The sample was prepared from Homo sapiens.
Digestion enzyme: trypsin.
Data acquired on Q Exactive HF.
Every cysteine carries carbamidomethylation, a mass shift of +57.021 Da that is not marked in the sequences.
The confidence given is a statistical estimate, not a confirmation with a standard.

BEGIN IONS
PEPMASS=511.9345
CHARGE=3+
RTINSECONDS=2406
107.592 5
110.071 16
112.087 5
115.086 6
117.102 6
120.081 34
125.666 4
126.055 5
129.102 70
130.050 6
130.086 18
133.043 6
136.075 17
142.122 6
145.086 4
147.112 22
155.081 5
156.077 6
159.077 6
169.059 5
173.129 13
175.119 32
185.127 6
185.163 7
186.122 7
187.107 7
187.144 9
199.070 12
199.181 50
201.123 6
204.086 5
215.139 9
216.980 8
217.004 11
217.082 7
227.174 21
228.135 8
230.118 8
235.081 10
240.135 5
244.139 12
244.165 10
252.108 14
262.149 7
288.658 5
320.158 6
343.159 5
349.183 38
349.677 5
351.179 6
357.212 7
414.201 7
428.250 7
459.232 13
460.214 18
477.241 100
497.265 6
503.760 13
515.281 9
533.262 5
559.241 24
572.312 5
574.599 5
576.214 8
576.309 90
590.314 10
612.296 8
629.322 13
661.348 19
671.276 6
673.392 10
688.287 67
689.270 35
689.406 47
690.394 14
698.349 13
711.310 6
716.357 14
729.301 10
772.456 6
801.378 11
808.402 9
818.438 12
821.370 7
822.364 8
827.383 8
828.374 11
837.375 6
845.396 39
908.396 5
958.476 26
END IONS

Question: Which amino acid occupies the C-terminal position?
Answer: R (arginine).

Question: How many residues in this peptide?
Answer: Number of residues: 14.

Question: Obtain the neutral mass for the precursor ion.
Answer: Taking the proton mass 1.00728 off the m/z and then multiplying by 3 gives 1532.782 Da.

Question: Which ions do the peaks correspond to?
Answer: y1 +R (175.119); y2 +S (262.149); y3 +S (349.183); y4 +Q (477.241); y5 +V (576.309); y5++ (288.658); y7 +EL (818.438); b3 +KEV (357.212); b4 +A (428.250); b5 +S (515.281); b6 +N (629.322); b7 +S (716.357); b8 +E (845.396); b9 +L (958.476); y2-H2O (244.139); y4-H2O (459.232); y4-NH3 (460.214); y4-H2O++ (230.118); b2-H2O (240.135); b5-H2O (497.265); b6-NH3 (612.296); b7-H2O (698.349); b7-H2O++ (349.677); b8-H2O (827.383); b8-NH3 (828.374); b8-H2O++ (414.201); int(AS) (159.077); int(SE-H2O) (199.070); int(SE) (217.082); int(VQ) (228.135); imm R-NH3 (112.087)

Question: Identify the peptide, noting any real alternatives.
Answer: KEVASNSELVQSSR 99%